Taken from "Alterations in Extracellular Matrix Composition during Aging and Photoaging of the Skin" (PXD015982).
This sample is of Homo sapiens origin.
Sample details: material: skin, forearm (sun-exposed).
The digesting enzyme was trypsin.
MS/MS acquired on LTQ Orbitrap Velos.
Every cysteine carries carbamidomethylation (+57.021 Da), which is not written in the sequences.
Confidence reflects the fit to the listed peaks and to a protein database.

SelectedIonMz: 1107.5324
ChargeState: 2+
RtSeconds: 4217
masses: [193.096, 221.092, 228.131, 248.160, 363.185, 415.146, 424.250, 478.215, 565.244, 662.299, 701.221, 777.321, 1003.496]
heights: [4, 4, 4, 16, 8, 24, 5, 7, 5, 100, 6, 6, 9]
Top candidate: GYFDQM(ox)LNLILLDPSDDTK
Assignment confidence: fairly high
Other possibilities: nothing close
Modifications: oxidation on M6; Chemical formula: C98H152N22O34S; Mass error: -2.7 ppm; Bonds covered: 8 of 18; Protein's organism: Homo sapiens
Identified fragments: a2 193.096 | b2 221.092 | y2 248.160 | y3 363.185 | internal DPSD 415.146 | y4 478.215 | y5 565.244 | y6 662.299 | y7 777.321 | y9 1003.496